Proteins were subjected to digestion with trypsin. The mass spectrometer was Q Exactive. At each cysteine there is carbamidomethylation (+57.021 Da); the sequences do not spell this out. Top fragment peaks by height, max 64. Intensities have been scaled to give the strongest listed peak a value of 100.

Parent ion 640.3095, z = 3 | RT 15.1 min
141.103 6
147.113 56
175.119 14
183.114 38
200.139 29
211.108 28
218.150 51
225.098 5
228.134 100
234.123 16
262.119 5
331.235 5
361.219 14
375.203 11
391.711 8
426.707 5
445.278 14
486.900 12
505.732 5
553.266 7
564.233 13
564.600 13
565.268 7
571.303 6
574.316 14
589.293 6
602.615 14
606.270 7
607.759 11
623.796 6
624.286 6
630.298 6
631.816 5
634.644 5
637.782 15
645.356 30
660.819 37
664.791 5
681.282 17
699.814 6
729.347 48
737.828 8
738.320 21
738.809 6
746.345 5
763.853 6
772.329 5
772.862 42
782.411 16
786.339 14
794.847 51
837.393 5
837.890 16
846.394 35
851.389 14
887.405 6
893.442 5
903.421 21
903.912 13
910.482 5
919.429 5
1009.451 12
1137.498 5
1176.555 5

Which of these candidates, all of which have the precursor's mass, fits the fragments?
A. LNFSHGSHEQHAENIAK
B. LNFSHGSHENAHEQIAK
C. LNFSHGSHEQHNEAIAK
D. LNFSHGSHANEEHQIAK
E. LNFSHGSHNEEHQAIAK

Option A: LNFSHGSHEQHAENIAK. How many b and y ions does each candidate match? 23 for A, 15 for B, 20 for C, 13 for D and 13 for E.

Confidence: 0.99
Fragment annotation:
- y1+, 147.11
- a2+, 200.14
- b2-NH3+, 211.11
- y2+, 218.15
- int. SH, 225.10
- b2+, 228.13
- int. NF-CO, 234.12
- int. NF, 262.12
- y3+, 331.24
- b3+, 375.20
- y7++, 391.71
- y4+, 445.28
- y15+++, 564.60
- y5+, 574.32
- y16+++, 602.62
- y11-NH3++, 623.80
- p-NH3+++, 634.64
- b11++, 637.78
- y6+, 645.36
- y12++, 660.82
- b12-NH3++, 664.79
- y13++, 729.35
- b13++, 737.83
- y14-H2O++, 763.85
- y14++, 772.86
- y7+, 782.41
- b14-NH3++, 786.34
- b14++, 794.85
- y15-H2O++, 837.39
- y15-NH3++, 837.89
- y15++, 846.39
- b15++, 851.39
- y8-NH3+, 893.44
- y16++, 903.42
- y8+, 910.48
- b9+, 1009.45
- b10+, 1137.50
- y10+, 1176.56